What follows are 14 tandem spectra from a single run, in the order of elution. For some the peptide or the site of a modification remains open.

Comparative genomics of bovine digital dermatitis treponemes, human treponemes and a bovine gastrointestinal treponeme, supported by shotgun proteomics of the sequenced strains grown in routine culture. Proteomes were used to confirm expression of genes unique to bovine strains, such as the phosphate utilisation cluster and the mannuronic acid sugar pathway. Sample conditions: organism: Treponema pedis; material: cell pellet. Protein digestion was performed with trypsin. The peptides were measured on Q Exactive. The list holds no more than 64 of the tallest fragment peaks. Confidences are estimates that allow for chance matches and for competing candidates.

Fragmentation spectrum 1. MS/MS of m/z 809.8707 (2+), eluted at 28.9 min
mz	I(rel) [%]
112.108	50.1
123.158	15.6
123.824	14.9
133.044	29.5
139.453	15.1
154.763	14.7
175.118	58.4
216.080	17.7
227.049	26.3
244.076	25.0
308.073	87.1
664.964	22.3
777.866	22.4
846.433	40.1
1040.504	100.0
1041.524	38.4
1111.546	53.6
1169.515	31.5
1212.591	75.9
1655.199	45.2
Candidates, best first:
- C(cam)M(ox)VTAGHSVEQLDR (prob. 0.90)
Matched intensity: 63%; Order taken from the database: C1-M2, G6-H7, S8-D13
Fragment annotation:
y1: 175.118
y7: 846.433
y9: 1040.504
y10: 1111.546
y11: 1212.591
b2: 308.073
b2-CH4SO: 244.076
a1: 133.044
p-CH4SO++: 777.866

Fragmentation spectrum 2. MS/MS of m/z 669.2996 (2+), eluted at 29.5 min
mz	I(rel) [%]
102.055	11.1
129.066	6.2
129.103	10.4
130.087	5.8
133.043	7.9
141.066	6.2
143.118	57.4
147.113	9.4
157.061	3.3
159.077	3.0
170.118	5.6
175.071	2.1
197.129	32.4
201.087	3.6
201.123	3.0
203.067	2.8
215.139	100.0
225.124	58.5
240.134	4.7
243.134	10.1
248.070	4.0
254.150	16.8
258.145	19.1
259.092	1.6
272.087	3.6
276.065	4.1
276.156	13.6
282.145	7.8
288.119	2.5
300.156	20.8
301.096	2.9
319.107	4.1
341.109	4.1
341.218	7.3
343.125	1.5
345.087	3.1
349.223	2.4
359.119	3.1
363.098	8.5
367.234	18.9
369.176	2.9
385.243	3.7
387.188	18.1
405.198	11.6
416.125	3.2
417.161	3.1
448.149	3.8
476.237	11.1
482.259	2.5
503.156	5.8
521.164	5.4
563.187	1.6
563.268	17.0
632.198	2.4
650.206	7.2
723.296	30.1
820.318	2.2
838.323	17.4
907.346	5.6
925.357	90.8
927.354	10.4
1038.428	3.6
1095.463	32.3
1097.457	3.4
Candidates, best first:
- ELGISDC(cam)SAEEK (prob. 0.99)
Matched intensity: 73%; Order taken from the database: E1-L2
Fragment annotation:
y1: 147.113
y2: 276.156
y3: 405.198
y4: 476.237
y5: 563.268
y6: 723.296
y7: 838.323
y8: 925.357
y10: 1095.463
b2: 243.134
b3: 300.156
y1-H2O: 129.103
y1-NH3: 130.087
y2-H2O: 258.145
y3-H2O: 387.188
y7-H2O: 820.318
y8-H2O: 907.346
b2-H2O: 225.124
b3-H2O: 282.145
b5-H2O: 482.259
a1: 102.055
a2: 215.139
internal-SA-H2O: 141.066
internal-SA: 159.077
internal-SD-CO: 175.071
internal-AE: 201.087
internal-IS: 201.123
internal-SD: 203.067
internal-C(cam)S: 248.070
internal-EE: 259.092
internal-DC(cam): 276.065
internal-SAE: 288.119
internal-C(cam)SA-H2O: 301.096
internal-C(cam)SA: 319.107
internal-SDC(cam)-H2O: 345.087
internal-SDC(cam): 363.098
internal-SAEE: 417.161
internal-C(cam)SAE: 448.149
imm. C(cam): 133.043

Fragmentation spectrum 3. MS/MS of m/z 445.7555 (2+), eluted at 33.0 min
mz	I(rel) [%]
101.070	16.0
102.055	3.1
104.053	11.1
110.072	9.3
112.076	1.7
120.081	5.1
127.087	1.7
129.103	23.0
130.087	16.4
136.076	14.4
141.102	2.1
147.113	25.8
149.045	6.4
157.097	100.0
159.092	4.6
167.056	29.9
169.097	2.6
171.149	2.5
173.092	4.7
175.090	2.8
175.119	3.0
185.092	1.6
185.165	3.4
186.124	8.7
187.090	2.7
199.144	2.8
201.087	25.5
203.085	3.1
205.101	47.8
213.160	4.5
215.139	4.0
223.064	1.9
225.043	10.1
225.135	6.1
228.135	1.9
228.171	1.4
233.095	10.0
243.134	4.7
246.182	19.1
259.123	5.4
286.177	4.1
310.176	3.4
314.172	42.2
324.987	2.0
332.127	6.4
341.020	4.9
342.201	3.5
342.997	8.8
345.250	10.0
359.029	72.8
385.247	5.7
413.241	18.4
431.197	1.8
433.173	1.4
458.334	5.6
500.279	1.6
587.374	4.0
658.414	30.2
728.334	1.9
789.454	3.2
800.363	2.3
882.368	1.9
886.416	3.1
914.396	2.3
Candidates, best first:
- TMAEIVVK (prob. 0.99)
Matched intensity: 41%; Order taken from the database: none
Fragment annotation:
y1: 147.113
y2: 246.182
y3: 345.250
y4: 458.334
y5: 587.374
y6: 658.414
y7: 789.454
b2: 233.095
b4: 433.173
y1-H2O: 129.103
y1-NH3: 130.087
y2-H2O: 228.171
a2: 205.101
internal-AEI: 314.172
internal-MAE: 332.127
internal-EIV: 342.201
internal-AEIV: 413.241
imm. E: 102.055
imm. M: 104.053

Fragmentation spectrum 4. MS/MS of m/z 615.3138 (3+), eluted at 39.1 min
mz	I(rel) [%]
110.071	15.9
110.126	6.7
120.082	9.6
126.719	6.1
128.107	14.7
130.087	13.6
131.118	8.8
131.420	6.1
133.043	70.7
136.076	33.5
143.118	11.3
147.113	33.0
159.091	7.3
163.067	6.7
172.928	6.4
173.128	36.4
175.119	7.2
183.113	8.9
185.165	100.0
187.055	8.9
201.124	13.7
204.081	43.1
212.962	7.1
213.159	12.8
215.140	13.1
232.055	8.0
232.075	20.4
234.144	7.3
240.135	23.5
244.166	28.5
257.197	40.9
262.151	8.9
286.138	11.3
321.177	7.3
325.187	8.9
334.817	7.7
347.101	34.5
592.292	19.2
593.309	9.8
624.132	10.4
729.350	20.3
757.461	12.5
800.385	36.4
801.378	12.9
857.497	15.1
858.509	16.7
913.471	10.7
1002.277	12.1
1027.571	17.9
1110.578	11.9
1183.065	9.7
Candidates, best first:
- VLC(cam)ADTGTIIAHGVDSSK (prob. 0.90)
Matched intensity: 43%; Order taken from the database: V1-L2, C3-I9, G13-D15
Fragment annotation:
y1: 147.113
y2: 234.144
y3: 321.177
y6: 592.292
y7: 729.350
y8: 800.385
y9: 913.471
b2: 213.159
y1-NH3: 130.087
y11-NH3: 1110.578
a2: 185.165
internal-C(cam)AD: 347.101
imm. H: 110.071
imm. C(cam): 133.043

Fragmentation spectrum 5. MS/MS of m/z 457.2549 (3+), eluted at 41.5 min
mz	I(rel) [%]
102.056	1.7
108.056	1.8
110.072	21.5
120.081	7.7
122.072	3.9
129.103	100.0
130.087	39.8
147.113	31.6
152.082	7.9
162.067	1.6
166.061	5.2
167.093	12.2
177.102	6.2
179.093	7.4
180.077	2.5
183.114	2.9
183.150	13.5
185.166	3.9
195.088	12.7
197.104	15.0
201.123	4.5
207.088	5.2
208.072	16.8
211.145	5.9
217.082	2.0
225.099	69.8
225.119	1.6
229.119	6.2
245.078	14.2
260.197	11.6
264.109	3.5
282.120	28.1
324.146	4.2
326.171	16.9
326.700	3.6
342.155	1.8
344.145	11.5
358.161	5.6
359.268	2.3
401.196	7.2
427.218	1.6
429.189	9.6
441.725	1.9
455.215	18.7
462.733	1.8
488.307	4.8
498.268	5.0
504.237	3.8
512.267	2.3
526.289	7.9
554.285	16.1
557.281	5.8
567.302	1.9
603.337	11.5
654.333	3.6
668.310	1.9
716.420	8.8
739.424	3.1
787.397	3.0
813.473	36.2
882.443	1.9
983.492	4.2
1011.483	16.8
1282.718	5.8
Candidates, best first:
- SHGFKPLDEVIK (prob. 0.99)
Matched intensity: 85%; Order taken from the database: none
Fragment annotation:
y1: 147.113
y2: 260.197
y3: 359.268
y4: 488.307
y5: 603.337
y6: 716.420
y7: 813.473
y11: 1282.718
b2: 225.099
b3: 282.120
b4: 429.189
b5: 557.281
b6: 654.333
b8: 882.443
b8++: 441.725
b9: 1011.483
y1-H2O: 129.103
y1-NH3: 130.087
b2-H2O: 207.088
b3-H2O: 264.109
a2: 197.104
a4: 401.196
a9: 983.492
internal-HG-CO: 167.093
internal-PL-CO: 183.150
internal-HG: 195.088
internal-LD-CO: 201.123
internal-PL: 211.145
internal-DE-CO: 217.082
internal-LD: 229.119
internal-DE: 245.078
internal-PLD: 326.171
internal-HGF: 342.155
internal-DEV: 344.145
internal-LDE: 358.161
internal-PLDE: 455.215
internal-PLDEV: 554.285
imm. E: 102.056
imm. H: 110.072
imm. F: 120.081

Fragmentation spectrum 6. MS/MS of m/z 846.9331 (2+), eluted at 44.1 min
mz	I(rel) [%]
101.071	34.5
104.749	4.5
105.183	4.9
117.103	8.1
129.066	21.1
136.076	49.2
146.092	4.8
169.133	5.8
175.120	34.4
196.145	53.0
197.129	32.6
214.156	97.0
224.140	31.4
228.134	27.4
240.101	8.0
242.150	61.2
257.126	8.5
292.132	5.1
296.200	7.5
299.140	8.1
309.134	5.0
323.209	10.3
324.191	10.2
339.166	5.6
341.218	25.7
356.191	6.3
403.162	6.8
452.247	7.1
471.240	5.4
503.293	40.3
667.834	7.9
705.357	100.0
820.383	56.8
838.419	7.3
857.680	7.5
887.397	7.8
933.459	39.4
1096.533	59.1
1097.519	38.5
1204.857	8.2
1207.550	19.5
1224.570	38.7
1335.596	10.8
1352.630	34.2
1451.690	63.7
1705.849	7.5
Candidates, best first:
- QIVQQYIDSDNTLR (prob. 0.99)
Matched intensity: 78%; Order taken from the database: Q1-I2, S9-D10, N11-L13
Fragment annotation:
y1: 175.120
y4: 503.293
y6: 705.357
y7: 820.383
y8: 933.459
y9: 1096.533
y10: 1224.570
y11: 1352.630
y12: 1451.690
b2: 242.150
b3: 341.218
y10-NH3: 1207.550
y11-NH3: 1335.596
y11-H2O++: 667.834
b2-H2O: 224.140
b3-H2O: 323.209
b3-NH3: 324.191
b4-NH3: 452.247
a1: 101.071
a2: 214.156
p-NH3++: 838.419
internal-VQ: 228.134
internal-QQ: 257.126
internal-QY: 292.132
internal-VQQ: 356.191
imm. Y: 136.076

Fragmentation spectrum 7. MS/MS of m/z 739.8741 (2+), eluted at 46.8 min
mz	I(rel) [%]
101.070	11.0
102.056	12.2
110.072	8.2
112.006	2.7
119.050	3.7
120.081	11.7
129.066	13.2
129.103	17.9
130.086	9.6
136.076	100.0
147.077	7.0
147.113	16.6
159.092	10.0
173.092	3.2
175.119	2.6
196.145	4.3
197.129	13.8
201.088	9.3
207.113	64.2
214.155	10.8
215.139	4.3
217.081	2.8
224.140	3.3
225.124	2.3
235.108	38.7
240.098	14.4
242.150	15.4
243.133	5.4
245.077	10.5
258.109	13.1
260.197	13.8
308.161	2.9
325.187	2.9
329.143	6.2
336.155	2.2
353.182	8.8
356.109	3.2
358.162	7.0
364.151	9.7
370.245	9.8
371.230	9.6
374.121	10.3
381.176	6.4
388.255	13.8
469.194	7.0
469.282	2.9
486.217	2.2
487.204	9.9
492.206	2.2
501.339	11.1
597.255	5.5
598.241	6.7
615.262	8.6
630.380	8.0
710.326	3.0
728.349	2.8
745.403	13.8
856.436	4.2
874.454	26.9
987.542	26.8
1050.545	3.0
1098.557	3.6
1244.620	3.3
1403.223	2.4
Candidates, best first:
- YAEQLEDEIQLK (prob. 0.99)
Matched intensity: 80%; Order taken from the database: Y1-A2
Fragment annotation:
y1: 147.113
y2: 260.197
y3: 388.255
y4: 501.339
y5: 630.380
y6: 745.403
y7: 874.454
y8: 987.542
y10: 1244.620
b2: 235.108
b3: 364.151
b4: 492.206
y1-H2O: 129.103
y1-NH3: 130.086
y3-H2O: 370.245
y3-NH3: 371.230
y7-H2O: 856.436
y9-NH3: 1098.557
a2: 207.113
a3: 336.155
internal-AE-CO: 173.092
internal-AE: 201.088
internal-QL-CO: 214.155
internal-LE-CO: 215.139
internal-ED-CO: 217.081
internal-LE-H2O: 225.124
internal-EQ-H2O: 240.098
internal-QL: 242.150
internal-LE: 243.133
internal-ED: 245.077
internal-EQ: 258.109
internal-AEQ: 329.143
internal-EDE-H2O: 356.109
internal-LED: 358.162
internal-EDE: 374.121
internal-QLED: 486.217
internal-LEDE: 487.204
imm. Q: 101.070
imm. E: 102.056
imm. Y: 136.076

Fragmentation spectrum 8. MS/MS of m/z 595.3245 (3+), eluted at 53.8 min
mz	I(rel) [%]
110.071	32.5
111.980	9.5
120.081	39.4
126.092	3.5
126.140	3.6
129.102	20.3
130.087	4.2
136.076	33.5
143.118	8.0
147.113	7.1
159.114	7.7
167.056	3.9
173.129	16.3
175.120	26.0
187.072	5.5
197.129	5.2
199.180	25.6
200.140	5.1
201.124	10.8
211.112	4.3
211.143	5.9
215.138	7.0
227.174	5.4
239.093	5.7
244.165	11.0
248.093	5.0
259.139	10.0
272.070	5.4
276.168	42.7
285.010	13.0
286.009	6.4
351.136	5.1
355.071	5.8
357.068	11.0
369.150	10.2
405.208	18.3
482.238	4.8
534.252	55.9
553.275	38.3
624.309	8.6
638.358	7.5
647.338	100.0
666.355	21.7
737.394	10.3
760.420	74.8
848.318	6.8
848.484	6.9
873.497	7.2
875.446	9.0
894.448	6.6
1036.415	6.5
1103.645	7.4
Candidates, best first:
- GSHSLAIASSILIEETR (prob. 0.99)
Matched intensity: 64%; Order taken from the database: G1-S4
Fragment annotation:
y1: 175.120
y2: 276.168
y3: 405.208
y4: 534.252
y5: 647.338
y6: 760.420
y7: 873.497
b4: 369.150
b5: 482.238
b6: 553.275
b7: 666.355
b8: 737.394
y2-NH3: 259.139
b4-H2O: 351.136
a7: 638.358
internal-SL-CO: 173.129
internal-IL-CO: 199.180
internal-SL: 201.124
internal-IL: 227.174
imm. H: 110.071

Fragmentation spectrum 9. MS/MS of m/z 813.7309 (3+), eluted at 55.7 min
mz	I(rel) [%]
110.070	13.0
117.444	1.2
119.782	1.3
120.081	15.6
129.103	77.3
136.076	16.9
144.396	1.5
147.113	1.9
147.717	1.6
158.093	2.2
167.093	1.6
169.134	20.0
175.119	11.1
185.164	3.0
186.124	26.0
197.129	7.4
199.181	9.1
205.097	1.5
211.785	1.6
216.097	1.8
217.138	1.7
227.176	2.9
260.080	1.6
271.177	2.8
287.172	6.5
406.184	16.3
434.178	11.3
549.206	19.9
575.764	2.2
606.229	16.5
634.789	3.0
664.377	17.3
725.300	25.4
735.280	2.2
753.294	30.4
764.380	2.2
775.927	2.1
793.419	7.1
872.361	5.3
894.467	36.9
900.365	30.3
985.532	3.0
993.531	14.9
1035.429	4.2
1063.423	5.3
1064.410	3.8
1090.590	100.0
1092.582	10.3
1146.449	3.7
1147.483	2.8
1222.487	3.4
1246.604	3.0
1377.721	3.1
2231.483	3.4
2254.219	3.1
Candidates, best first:
- (pyro)-QGAGHDGFFYTGKPVTEGFTAIR (prob. 0.99)
Matched intensity: 75%; Order taken from the database: Q1-H5, T11-K13, G18-I22
Fragment annotation:
y1: 175.119
y6: 664.377
y7: 793.419
y8: 894.467
y9: 993.531
y10: 1090.590
b5: 434.178
b6: 549.206
b7: 606.229
b8: 753.294
b9: 900.365
b10: 1063.423
y1-NH3: 158.093
y2-NH3: 271.177
b8-H2O: 735.280
b11-H2O: 1146.449
a5: 406.184
a8: 725.300
a10: 1035.429
internal-PV-CO: 169.134
internal-GK: 186.124
internal-PV: 197.129
internal-GF: 205.097
internal-TGK: 287.172
imm. H: 110.070
imm. F: 120.081
imm. Y: 136.076

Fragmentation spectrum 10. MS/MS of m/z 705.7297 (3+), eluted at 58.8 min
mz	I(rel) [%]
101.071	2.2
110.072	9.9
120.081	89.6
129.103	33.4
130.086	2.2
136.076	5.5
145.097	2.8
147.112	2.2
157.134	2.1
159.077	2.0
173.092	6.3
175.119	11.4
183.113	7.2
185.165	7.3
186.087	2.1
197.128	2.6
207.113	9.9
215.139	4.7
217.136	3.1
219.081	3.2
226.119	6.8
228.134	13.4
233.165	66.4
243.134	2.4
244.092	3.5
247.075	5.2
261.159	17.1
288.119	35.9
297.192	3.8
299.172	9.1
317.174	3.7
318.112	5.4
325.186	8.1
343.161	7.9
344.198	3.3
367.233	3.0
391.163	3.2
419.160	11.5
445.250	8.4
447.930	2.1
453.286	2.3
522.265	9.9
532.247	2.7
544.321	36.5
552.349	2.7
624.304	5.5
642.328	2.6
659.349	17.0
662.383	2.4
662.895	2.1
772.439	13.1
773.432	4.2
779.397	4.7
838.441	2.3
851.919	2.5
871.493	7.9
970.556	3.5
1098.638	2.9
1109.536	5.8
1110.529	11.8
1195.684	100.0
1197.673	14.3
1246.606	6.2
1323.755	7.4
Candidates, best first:
- FITADMIKPGAVVIDVGVNR (prob. 0.99)
Matched intensity: 71%; Order taken from the database: F1-I2, T3-I7, G10-A11, G17-N19
Fragment annotation:
y1: 175.119
y4: 445.250
y5: 544.321
y6: 659.349
y7: 772.439
y8: 871.493
y9: 970.556
y11: 1098.638
y12: 1195.684
y13: 1323.755
y13++: 662.383
b2: 261.159
y6-NH3: 642.328
b3-H2O: 344.198
a2: 233.165
internal-TA-CO: 145.097
internal-TA: 173.092
internal-IT-H2O: 197.128
internal-IT: 215.139
internal-DM-CO: 219.081
internal-PGA: 226.119
internal-GAV: 228.134
internal-DM: 247.075
internal-TAD: 288.119
internal-ADM: 318.112
internal-PGAV: 325.186
internal-TADM: 419.160
imm. F: 120.081

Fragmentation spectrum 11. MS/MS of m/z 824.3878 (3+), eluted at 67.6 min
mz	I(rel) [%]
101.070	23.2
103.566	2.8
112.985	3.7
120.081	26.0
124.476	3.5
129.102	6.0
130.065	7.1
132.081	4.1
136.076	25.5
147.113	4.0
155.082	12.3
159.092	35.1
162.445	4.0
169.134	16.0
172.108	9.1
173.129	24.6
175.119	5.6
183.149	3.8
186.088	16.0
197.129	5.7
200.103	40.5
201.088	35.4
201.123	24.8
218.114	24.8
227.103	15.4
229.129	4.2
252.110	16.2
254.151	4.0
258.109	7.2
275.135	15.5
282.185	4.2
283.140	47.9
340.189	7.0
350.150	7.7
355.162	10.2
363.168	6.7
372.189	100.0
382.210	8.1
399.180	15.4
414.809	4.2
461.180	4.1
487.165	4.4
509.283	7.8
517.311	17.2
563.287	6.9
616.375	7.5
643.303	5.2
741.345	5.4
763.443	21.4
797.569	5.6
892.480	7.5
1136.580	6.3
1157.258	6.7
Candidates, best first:
- NHFPFSQEWYENEFVSAIAR (prob. 0.90)
Matched intensity: 29%; Order taken from the database: N1-H2, P4-F5, S6-N12, S16-A19
Fragment annotation:
y1: 175.119
y5: 517.311
y6: 616.375
y7: 763.443
y8: 892.480
b2: 252.110
b3: 399.180
b5: 643.303
y2-NH3: 229.129
internal-FSQ: 363.168
imm. Q: 101.070
imm. F: 120.081
imm. Y: 136.076
imm. W: 159.092

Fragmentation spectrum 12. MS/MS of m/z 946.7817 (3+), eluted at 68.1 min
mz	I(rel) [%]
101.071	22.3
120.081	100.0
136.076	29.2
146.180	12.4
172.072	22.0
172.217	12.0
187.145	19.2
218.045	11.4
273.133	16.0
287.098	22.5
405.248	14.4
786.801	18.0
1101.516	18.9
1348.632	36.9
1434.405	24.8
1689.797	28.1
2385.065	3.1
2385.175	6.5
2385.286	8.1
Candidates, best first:
- NGDFNWITLQSDVLSTSHFEVDGEK (prob. 0.60)
Fragment annotation:
y12: 1348.632
b2: 172.072
b3: 287.098
imm. Q: 101.071
imm. F: 120.081

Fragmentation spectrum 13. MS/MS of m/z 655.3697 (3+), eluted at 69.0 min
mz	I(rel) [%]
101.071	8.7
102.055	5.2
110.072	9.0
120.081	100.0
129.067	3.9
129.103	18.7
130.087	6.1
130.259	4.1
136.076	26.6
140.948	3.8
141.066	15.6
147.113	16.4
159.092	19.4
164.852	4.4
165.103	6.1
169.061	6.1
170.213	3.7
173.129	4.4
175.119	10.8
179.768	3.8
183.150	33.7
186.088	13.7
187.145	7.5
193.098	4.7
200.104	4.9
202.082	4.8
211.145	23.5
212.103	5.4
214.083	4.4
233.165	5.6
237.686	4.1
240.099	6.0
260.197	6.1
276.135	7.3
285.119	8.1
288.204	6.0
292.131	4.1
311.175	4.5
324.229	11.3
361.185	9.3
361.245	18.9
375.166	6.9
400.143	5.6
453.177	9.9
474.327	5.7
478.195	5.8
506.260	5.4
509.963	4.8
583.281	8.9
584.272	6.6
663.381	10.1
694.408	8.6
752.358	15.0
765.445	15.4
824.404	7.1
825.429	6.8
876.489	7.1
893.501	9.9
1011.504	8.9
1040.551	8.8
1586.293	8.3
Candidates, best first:
- ANSGSAIPILFQAGYLTIK (prob. 0.90)
Matched intensity: 60%; Order taken from the database: A1-N2, S3-F11, G14-Y15
Fragment annotation:
y1: 147.113
y2: 260.197
y3: 361.245
y4: 474.327
y6: 694.408
y7: 765.445
y8: 893.501
b2: 186.088
y1-H2O: 129.103
y1-NH3: 130.087
y8-NH3: 876.489
b2-NH3: 169.061
b5-NH3: 400.143
b7-H2O: 583.281
b7-NH3: 584.272
internal-AG: 129.067
internal-IP-CO: 183.150
internal-QA: 200.104
internal-NS: 202.082
internal-IP: 211.145
internal-FQ: 276.135
internal-AGY: 292.131
internal-IPI: 324.229
imm. Q: 101.071
imm. F: 120.081
imm. Y: 136.076

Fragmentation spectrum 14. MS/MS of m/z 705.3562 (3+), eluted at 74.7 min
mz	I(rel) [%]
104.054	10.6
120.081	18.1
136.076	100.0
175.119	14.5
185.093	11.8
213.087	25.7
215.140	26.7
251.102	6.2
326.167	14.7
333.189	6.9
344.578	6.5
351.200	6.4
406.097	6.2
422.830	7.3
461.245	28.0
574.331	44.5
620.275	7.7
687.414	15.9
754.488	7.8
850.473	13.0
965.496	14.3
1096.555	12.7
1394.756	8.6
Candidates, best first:
- ELISSPDLYMDYILQASR (prob. 0.90)
Matched intensity: 80%; Order taken from the database: E1-Y9, A16-S17
Fragment annotation:
y1: 175.119
y3: 333.189
y4: 461.245
y5: 574.331
y6: 687.414
y7: 850.473
y8: 965.496
y9: 1096.555
a2: 215.140
internal-SP: 185.093
internal-PD: 213.087
internal-PDLYM: 620.275
imm. M: 104.054
imm. Y: 136.076